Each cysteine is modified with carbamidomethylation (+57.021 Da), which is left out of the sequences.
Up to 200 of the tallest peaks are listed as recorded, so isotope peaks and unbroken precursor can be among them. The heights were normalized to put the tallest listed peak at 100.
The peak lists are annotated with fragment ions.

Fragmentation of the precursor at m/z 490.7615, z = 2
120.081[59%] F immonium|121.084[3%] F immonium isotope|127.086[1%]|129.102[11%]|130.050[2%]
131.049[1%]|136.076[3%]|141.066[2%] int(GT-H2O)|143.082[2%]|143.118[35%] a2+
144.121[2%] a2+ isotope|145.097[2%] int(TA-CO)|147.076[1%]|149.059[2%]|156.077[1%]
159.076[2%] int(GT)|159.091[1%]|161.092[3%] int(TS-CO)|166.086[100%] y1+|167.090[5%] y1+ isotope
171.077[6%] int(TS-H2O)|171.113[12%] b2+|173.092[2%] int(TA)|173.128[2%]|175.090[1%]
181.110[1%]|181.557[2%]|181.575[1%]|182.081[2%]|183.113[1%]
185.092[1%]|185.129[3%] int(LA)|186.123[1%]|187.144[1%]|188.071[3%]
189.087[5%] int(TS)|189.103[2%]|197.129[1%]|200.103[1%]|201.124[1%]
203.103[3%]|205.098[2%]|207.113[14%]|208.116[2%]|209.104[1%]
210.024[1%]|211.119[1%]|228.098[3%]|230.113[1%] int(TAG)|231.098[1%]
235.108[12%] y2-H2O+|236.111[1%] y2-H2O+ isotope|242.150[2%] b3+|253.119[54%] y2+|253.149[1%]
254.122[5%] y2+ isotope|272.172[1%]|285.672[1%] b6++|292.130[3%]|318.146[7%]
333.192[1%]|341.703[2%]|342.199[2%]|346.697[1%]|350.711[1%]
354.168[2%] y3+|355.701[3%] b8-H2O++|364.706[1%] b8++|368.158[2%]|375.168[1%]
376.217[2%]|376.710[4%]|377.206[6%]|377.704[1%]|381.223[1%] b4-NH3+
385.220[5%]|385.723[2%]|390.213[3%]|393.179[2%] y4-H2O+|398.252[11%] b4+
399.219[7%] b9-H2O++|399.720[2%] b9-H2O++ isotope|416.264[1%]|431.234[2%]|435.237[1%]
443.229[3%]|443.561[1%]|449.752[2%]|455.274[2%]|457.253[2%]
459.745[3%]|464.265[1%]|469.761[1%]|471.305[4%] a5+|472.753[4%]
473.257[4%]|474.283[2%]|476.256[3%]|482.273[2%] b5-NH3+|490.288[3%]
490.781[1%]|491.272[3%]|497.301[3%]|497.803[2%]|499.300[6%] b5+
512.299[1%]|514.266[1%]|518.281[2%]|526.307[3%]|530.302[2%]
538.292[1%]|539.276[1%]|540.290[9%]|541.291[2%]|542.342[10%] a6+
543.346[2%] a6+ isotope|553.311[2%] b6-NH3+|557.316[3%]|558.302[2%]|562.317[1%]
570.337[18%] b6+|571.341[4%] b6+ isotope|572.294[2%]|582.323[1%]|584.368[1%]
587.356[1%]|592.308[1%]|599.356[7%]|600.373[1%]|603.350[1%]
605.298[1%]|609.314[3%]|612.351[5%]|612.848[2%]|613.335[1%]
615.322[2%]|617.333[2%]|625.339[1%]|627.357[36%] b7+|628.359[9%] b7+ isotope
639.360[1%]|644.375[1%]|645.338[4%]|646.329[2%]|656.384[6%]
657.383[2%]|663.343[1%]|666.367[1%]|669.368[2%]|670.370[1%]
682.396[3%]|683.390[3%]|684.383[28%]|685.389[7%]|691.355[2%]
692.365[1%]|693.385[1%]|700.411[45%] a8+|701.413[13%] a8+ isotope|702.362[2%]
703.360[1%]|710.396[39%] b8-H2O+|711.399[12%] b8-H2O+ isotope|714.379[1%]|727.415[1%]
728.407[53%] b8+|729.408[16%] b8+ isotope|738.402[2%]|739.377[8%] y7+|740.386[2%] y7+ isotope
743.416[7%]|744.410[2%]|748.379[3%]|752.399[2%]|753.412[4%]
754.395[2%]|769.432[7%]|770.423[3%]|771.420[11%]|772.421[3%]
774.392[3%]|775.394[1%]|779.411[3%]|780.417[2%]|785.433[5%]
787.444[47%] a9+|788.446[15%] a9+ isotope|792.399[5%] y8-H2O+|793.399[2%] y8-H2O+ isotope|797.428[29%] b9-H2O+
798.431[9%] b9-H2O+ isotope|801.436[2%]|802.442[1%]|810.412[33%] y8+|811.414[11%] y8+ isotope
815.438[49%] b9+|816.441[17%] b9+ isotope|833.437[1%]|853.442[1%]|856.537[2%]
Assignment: GLARTAGTSF (near certain)
Molecular formula: C42H69N13O14 | Calculated monoisotopic mass: 979.5087 Da | Precursor mass error: -0.3 ppm | Share of listed intensity explained: 69% | Bonds covered: 8 of 9 | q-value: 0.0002

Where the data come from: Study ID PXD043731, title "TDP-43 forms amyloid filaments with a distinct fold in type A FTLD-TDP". Organism: Homo sapiens. Digestion of the proteins employed chymotrypsin. Acquired on Orbitrap Eclipse with HCD.